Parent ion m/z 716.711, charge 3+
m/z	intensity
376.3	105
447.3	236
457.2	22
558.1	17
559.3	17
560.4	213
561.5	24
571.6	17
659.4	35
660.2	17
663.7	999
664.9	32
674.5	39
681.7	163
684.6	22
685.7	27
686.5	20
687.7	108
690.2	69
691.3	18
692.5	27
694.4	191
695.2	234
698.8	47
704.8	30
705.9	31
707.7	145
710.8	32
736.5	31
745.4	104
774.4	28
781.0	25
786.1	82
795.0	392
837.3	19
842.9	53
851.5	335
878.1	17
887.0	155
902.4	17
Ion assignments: {"y1 +K[TMT6plex]": 376.3, "y2 +A": 447.3, "y3 +I": 560.4, "b2 +[TMT6plex]-NL": 457.2, "b10++": 687.7, "b11++ +D": 745.4, "b12++ +V": 795.0, "b13++ +I": 851.5, "b14++ +A": 887.0, "b12-H2O++": 786.1, "y3 M+1": 561.5}
What it could be: {"[TMT6plex]-NLTEDNSQN[Deamidated]QDVIAK[TMT6plex]": "40%", "[TMT6plex]-NLTEDN[Deamidated]SQNQDVIAK[TMT6plex]": "40%", "[TMT6plex]-N[Deamidated]LTEDNSQNQDVIAK[TMT6plex]": "5%", "[TMT6plex]-NLTEDNSQ[Deamidated]NQDVIAK[TMT6plex]": "5%"}
The site of the modification is ambiguous.
Source protein: Ataxin-10 (Atxn10, P28658) | Position in protein: 424-438 | Taxon: Mus musculus

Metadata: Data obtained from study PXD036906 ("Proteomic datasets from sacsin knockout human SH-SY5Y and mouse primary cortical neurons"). The material is from Mus musculus. Protease for the digest: trypsin. Fragmentation: CID. Low-resolution MS/MS; allow 0.5 m/z on fragment masses.